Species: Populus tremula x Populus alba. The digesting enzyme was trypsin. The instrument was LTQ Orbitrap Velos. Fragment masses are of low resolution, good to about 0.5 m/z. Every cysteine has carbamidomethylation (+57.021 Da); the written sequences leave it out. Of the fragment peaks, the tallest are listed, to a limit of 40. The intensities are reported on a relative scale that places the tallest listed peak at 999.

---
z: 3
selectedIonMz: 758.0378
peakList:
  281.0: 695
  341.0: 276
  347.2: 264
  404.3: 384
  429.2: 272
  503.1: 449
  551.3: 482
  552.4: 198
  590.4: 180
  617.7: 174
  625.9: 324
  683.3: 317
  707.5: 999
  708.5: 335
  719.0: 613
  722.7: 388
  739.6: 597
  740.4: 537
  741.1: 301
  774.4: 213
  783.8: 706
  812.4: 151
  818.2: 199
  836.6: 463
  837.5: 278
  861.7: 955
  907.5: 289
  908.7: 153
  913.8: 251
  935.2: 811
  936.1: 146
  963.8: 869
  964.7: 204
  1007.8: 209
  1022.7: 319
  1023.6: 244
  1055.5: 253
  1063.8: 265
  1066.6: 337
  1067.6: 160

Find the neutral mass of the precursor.
The expression (m/z − 1.00728) × 3 evaluates to 2271.092 Da.

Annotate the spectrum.
347.2: y3; 404.3: y4; 551.3: y5; 707.5: y7; 836.6: y8; 907.5: y9; 1022.7: y10; 281.0: b5++; 1066.6: b9; 590.4: b10++; 625.9: b11++; 683.3: b12++; 719.0: b13++; 783.8: b14++; 861.7: b16++; 935.2: b17++; 963.8: b18++; 1063.8: b20++; 774.4: b14-H2O++; 552.4: y5 M+1; 708.5: y7 M+1; 837.5: y8 M+1; 1023.6: y10 M+1; 1067.6: b9 M+1

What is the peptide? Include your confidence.
DQTSKDDLYLADAEGVFGSIK
Certainty: confident, 99%

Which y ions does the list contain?
y3, y4, y5, y7, y8, y9 and y10.

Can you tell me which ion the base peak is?
m/z 707.5 = y7; the last 7 residues (GVFGSIK), charge 1+.

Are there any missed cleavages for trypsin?
1: after K5.